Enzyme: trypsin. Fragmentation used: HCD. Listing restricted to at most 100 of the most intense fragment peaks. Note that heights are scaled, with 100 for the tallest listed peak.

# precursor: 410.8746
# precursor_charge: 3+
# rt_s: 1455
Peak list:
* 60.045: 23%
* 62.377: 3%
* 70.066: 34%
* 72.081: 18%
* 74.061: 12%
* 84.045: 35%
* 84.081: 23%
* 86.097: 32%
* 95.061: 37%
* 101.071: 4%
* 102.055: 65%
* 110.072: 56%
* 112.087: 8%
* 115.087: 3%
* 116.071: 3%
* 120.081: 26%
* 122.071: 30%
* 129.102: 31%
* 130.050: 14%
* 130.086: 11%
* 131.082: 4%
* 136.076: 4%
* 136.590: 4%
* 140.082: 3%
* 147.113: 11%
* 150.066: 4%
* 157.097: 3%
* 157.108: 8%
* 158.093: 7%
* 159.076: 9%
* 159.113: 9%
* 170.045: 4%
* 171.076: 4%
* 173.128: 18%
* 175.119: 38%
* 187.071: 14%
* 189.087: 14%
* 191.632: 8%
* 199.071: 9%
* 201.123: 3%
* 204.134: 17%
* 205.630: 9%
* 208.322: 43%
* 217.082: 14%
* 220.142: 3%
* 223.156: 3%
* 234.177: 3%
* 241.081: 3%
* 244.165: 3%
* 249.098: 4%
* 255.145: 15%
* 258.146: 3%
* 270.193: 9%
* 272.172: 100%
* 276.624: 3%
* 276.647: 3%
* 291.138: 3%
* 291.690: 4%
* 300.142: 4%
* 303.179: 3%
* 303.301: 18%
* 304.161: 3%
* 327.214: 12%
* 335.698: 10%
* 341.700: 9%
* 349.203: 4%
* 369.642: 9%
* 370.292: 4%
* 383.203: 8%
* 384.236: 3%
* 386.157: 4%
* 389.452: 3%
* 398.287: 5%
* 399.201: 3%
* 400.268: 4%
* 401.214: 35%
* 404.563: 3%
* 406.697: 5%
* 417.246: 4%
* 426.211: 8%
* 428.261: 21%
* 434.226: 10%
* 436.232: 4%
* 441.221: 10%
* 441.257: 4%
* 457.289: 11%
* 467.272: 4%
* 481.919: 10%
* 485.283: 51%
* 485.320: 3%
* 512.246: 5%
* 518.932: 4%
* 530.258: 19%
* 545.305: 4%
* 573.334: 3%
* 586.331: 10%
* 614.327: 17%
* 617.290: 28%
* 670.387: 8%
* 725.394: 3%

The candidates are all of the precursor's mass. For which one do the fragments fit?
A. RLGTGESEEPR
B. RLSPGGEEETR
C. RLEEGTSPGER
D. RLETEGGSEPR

Best fit: A
Matched b and y fragment ions: 11 for A, 2 for B, 3 for C and 5 for D.

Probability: 0.99
Peak labels: y1 +R 175.119, y2 +P 272.172, y2++ 136.590, y3 +E 401.214, y4 +E 530.258, y5 +S 617.290, b2 +RL 270.193, b3 +G 327.214, b4 +T 428.261, b5 +G 485.283, b6 +E 614.327, y1-H2O 157.108, y1-NH3 158.093, y2-NH3 255.145, y3-H2O 383.203, y4-H2O 512.246, y5-H2O++ 300.142, b4-H2O++ 205.630, b5-H2O 467.272, b8-H2O++ 406.697, a4 400.268, a5 457.289, a6 586.331, immonium S 60.045, immonium P 70.066, immonium T 74.061, immonium E-H2O 84.045, immonium L/I 86.097, immonium E 102.055, immonium R-NH3 112.087